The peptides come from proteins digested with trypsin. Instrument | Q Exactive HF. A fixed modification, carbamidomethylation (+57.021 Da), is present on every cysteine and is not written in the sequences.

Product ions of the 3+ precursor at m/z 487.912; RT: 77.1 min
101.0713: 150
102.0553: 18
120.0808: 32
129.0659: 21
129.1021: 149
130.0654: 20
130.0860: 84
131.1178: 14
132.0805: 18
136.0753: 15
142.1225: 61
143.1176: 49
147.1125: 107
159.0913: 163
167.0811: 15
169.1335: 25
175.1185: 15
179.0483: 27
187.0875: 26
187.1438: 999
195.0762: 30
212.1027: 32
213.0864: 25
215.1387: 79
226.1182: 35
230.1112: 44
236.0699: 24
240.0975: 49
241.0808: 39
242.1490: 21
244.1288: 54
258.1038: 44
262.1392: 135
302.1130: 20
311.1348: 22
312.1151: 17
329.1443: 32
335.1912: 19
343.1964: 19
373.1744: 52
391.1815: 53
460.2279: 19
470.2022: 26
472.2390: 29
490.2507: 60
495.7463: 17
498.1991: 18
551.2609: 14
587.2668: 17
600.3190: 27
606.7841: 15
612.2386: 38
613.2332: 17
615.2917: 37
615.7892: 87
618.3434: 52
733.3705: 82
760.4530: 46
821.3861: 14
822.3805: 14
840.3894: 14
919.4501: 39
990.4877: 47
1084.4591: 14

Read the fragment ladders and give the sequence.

Precursor: m/z 487.912; charge: 3+; neutral mass: 1460.714 Da.

In the y series, reading runs from the C-terminus and begins at water plus a proton (19.018):
y1 147.1125: +128.0947 = K
y2 262.1392: +115.0267 = D
y3 391.1815: +129.0423 = E
y4 490.2507: +99.0692 = V
y5 618.3434: +128.0927 = K
y6 733.3705: +115.0271 = D
y7 919.4501: +186.0796 = W
y8 990.4877: +71.0376 = A
Step from the last y ion to MH+: 471.23 = a stretch that the mass alone does not identify

b ladder from the N-terminus, baseline proton = 1.007:
b2 215.1387: +214.1314 = possibly L/I + T (order not shown)
b3 343.1964: +128.0577 = Q
b4 472.2390: +129.0426 = E

Result: (214.1314 Da)QEAWDKVEDK, incomplete where a mass is shown.

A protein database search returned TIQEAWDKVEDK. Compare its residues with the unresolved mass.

214.1314: TI, 214.132 by calculation
Calculated mass 1460.715 Da; observed 1460.714 Da.

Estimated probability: 99%
Peak identities:
147.11 → y1 +K
262.14 → y2 +D
391.18 → y3 +E
490.25 → y4 +V
618.34 → y5 +K
733.37 → y6 +D
919.45 → y7 +W
460.23 → y7++
990.49 → y8 +A
495.75 → y8++
215.14 → b2 +TI
343.20 → b3 +Q
472.24 → b4 +E
129.10 → y1-H2O
130.09 → y1-NH3
244.13 → y2-H2O
373.17 → y3-H2O
187.09 → y3-H2O++
551.26 → y9-H2O++
615.29 → y10-H2O++
615.79 → y10-NH3++
187.14 → a2
242.15 → IQ internal
302.11 → WD internal
311.13 → QEA-H2O internal
329.14 → QEA internal
101.07 → immonium Q
102.06 → immonium E
159.09 → immonium W